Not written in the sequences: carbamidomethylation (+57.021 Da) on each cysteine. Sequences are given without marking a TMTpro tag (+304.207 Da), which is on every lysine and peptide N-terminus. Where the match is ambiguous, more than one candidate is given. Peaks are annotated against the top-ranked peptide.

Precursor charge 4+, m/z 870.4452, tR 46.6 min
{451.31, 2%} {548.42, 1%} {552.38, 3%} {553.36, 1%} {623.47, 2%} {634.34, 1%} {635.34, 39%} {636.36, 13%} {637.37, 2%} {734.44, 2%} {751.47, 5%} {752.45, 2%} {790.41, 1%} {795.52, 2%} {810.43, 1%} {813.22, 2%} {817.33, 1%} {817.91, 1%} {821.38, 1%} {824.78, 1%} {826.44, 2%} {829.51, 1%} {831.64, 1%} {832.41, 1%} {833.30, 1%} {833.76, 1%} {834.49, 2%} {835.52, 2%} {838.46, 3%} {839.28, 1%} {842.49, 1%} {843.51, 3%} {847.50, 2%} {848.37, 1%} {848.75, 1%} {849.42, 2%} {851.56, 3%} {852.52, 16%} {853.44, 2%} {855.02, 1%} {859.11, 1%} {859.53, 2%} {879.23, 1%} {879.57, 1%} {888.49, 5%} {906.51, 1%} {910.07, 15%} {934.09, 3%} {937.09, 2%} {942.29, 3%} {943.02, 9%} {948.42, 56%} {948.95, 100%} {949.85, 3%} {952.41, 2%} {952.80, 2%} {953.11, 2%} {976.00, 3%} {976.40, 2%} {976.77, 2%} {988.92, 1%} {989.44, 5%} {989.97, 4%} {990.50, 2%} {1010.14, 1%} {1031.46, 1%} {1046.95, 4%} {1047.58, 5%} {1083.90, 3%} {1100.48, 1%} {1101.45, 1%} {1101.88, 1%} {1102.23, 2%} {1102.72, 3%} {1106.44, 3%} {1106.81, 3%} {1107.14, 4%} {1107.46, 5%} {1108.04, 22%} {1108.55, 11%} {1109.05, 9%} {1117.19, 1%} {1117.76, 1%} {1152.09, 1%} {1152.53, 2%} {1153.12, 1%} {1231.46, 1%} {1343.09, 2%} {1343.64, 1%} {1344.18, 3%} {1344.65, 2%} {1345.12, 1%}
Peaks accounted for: 552.38 is y2; 751.47 is y4; 948.95 is y24^3+; 635.34 is b4; 1108.55 is b19^2+; 910.07 is b24^3+; 843.51 is b6-NH3; 553.36 is y2 iso1; 636.36 is b4 iso1; 752.45 is y4 iso1
First choice: GGTDPQRCTTSNPGRPAGTPALDDQATK isolated at M+1 (medium, 75%); or GGTDPQRCTTSN[+0.9840]PGRPAGTPALDDQATK (very low, 10%); or none of these (very low, 15%)
Protein: Alkaline phosphatase (KY5_4199c, A0A291QCJ4); Observed mass: 3477.752 Da (M+1 peak)

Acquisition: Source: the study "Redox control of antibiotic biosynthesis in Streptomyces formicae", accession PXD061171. The sample originates from Streptomyces formicae. Experimental condition: material: whole-cell biomass; medium: SFM agar; time: 5 days growth. Peptides were produced with trypsin as the protease. The instrument in this experiment was Orbitrap Eclipse; ions were fragmented by CID. MS2 resolution: low (0.5 m/z tolerance).